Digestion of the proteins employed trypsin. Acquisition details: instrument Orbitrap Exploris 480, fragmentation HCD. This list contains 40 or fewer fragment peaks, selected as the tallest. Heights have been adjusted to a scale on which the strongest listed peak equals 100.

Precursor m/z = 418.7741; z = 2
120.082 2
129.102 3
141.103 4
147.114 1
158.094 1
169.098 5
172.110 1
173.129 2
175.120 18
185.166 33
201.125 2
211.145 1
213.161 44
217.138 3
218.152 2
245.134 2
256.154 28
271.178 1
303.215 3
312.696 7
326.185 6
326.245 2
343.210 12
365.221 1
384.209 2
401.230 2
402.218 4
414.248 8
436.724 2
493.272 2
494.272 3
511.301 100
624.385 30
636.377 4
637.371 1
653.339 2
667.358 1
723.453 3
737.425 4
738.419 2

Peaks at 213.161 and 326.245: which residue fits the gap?
The two peaks differ by 113.084; this matches leucine or isoleucine (L/I), residue mass 113.084.

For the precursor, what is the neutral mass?
Neutral mass = 2 × (m/z − 1.00728) = 835.534 Da.

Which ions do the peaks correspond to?
y1 +R: 175.120
y3 +PA: 343.210
y4 +A: 414.248
y5 +P: 511.301
y5^2: 256.154
y6 +L: 624.385
y6^2: 312.696
y7 +V: 723.453
b2 +LV: 213.161
b3 +L: 326.245
y1-NH3: 158.094
y3-NH3: 326.185
y5-NH3: 494.272
a2: 185.166
internal PA-CO: 141.103
internal PA: 169.098
internal LP: 211.145

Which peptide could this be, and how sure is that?
LVLPAPAR - 0.99

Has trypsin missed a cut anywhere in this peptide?
No site was missed.

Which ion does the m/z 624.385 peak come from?
That peak, m/z 624.385, is y6: the last 6 residues (LPAPAR), charge 1+.

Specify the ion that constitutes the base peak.
The ion at m/z 511.301 is y5, corresponding to the last 5 residues (PAPAR), charge 1+.

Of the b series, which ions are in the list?
b2 and b3.